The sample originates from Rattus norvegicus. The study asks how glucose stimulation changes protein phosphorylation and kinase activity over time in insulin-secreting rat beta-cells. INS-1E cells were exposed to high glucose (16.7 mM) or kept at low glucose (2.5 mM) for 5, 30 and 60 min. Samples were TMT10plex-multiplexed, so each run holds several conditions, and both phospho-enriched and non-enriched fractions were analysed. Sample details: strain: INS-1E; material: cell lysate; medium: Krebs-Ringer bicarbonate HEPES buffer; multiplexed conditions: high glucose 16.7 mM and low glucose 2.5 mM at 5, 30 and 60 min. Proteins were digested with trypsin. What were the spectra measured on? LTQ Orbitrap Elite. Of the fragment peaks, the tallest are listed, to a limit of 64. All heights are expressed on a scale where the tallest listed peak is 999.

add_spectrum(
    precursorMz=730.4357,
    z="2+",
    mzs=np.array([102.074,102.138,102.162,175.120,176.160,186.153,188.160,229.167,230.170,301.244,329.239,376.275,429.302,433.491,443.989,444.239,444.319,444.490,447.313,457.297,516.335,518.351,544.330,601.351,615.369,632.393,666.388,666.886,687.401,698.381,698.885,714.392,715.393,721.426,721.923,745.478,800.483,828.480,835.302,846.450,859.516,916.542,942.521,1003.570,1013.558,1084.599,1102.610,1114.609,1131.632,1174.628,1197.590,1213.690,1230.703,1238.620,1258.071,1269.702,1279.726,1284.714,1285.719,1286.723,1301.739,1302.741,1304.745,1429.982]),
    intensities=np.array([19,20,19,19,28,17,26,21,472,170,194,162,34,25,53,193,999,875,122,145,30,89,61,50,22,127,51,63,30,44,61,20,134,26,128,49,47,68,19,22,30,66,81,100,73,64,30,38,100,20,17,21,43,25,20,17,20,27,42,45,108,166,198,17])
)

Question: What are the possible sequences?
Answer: [TMT6plex]-VQSGNINAAK[TMT6plex]
Assignment confidence: 0.99

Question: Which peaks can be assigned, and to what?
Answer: 230.170 (whole tag) | 301.244 (a1) | 329.239 (b1) | 376.275 (y1) | 429.302 (a2) | 447.313 (y2) | 457.297 (b2) | 516.335 (a3) | 518.351 (y3) | 544.330 (b3) | 601.351 (b4) | 615.369 (y4-NH3) | 632.393 (y4) | 687.401 (a5) | 715.393 (b5) | 721.426 (parent-H2O++) | 721.923 (parent-NH3++) | 745.478 (y5) | 800.483 (a6) | 828.480 (b6) | 859.516 (y6) | 916.542 (y7) | 942.521 (b7) | 1003.570 (y8) | 1013.558 (b8) | 1084.599 (b9) | 1114.609 (y9-NH3) | 1131.632 (y9)

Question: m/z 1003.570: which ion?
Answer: m/z 1003.570 is assigned as y8, that is, the last 8 residues (SGNINAAK), charge 1+.

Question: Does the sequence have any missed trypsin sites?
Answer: Zero.